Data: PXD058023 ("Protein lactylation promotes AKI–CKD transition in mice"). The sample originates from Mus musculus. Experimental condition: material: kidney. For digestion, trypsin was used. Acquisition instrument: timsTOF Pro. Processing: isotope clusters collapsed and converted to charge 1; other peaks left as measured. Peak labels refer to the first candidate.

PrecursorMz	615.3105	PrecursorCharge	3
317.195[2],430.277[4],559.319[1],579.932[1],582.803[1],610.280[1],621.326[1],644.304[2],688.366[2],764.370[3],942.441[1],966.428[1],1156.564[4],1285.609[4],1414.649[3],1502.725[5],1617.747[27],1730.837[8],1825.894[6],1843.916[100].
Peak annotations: 317.195 y3, 430.277 y4, 559.319 y5, 688.366 y6, 764.370 b12^2, 942.441 b8, 1156.564 b9, 1285.609 b10, 1414.649 b11, 1502.725 y12, 1617.747 y13, 1730.837 y14, 1843.916 precursor
Candidates: {"LIDNDHYAK(+86.04)EEIAAR": "strong, 90%"}
Chemical formula: C80H126N22O28; Calculated monoisotopic mass: 1842.9112 Da; Source protein: Spectrin alpha chain, erythrocytic 1 (Spta1, P08032); Precursor neutral mass: 1842.910 Da; Residues whose order the peaks leave open: N4-A8, A13-R15